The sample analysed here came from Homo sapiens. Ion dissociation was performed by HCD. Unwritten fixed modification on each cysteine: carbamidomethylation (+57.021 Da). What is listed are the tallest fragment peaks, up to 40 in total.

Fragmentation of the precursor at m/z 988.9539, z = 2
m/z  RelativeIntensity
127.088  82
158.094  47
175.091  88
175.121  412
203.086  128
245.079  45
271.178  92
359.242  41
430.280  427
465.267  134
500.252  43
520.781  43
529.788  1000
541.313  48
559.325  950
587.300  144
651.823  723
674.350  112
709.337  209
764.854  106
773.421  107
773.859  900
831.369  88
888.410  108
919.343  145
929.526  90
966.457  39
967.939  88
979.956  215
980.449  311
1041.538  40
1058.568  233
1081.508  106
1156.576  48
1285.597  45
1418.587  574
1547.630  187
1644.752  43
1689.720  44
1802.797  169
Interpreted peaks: 175.121 = y1, 359.242 = y3, 430.280 = y4, 559.325 = y5, 674.350 = y6, 773.421 = y7, 929.526 = y8, 465.267 = y8^2, 1058.568 = y9, 529.788 = y9^2, 587.300 = y10^2, 651.823 = y11^2, 709.337 = y12^2, 773.859 = y13^2, 831.369 = y14^2, 203.086 = b2, 919.343 = b8, 1418.587 = b12, 1547.630 = b13, 1689.720 = b15, 1802.797 = b16, 158.094 = y1-NH3, 271.178 = y2-NH3, 541.313 = y5-H2O, 1041.538 = y9-NH3, 520.781 = y9-H2O^2, 1156.576 = y10-NH3, 764.854 = y13-H2O^2, 175.091 = a2, 979.956 = prec-H2O^2, 980.449 = prec-NH3^2, 245.079 = internal DE, 500.252 = internal DERV
Proposed peptide: AMLDEDEDERVDEAALR - confident, 99%
PTMs: none
Theoretical neutral mass: 1975.8793 Da
Explained intensity: 94%
Cleavages seen: 15 of 16
From protein: Ubiquitin-associated domain-containing protein 1 (UBAC1, Q9BSL1)
Protein positions: 182-198
Observed mass: 1975.893 Da